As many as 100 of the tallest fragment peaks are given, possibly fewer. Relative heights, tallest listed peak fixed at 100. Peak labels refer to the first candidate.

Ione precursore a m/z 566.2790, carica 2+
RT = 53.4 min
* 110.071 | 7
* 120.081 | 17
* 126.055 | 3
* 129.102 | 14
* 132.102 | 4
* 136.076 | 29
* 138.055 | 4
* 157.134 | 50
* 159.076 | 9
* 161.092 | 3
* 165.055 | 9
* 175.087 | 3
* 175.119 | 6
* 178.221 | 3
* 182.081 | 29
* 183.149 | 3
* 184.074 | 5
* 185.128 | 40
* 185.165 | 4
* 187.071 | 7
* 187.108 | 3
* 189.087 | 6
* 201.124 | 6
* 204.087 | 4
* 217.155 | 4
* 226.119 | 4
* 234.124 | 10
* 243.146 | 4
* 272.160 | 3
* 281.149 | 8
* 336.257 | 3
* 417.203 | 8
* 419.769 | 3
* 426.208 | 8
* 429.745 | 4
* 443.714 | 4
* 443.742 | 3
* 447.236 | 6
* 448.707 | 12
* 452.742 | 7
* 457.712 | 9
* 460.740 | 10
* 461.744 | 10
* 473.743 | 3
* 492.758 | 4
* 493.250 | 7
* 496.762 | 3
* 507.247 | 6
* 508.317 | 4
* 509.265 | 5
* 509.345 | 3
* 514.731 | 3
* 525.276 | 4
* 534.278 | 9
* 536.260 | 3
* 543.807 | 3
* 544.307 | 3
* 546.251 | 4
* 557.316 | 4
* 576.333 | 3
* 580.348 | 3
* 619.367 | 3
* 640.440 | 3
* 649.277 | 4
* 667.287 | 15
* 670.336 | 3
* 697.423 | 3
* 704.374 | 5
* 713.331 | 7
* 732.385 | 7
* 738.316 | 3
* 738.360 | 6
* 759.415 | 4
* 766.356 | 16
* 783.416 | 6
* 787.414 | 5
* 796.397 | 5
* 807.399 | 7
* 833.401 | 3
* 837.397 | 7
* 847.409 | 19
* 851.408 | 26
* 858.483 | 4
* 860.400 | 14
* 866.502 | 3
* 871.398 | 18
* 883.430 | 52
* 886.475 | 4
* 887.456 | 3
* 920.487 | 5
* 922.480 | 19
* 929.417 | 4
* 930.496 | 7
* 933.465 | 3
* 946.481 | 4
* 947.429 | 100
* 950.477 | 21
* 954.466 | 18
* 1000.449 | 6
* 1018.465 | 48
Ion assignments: {"182.08": "y1", "281.15": "y2", "713.33": "y5", "860.40": "y6", "947.43": "y7", "1018.47": "y8", "185.13": "b2", "272.16": "b3", "704.37": "b6", "851.41": "b7", "426.21": "b7++", "950.48": "b8", "796.40": "y6-CH4SO", "883.43": "y7-CH4SO", "929.42": "y7-H2O", "954.47": "y8-CH4SO", "1000.45": "y8-H2O", "557.32": "b5-H2O", "787.41": "b7-CH4SO", "833.40": "b7-H2O", "417.20": "b7-H2O++", "886.48": "b8-CH4SO", "157.13": "a2", "922.48": "a8", "534.28": "p-CH4SO++", "159.08": "internal AS", "120.08": "Imm-F", "136.08": "Imm-Y"}
Peptide candidates: {"LASFREM[Oxidation]VY": "99%"}
Elemental formula: C51H78N12O15S
Monoisotopic mass: 1130.5430 Da
Error: +0.4 ppm
Matched intensity: 58%
Species: Homo sapiens
Residues whose order the peaks leave open: R5-E6

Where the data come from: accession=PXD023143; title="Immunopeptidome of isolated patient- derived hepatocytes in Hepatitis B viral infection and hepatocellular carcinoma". The sample comes from Homo sapiens. Recorded for this sample: extract: HLA-I bound peptides (immunoprecipitation). Enzyme field: none; sample not digested. Spectra from Orbitrap Fusion Lumos, fragmentation method HCD.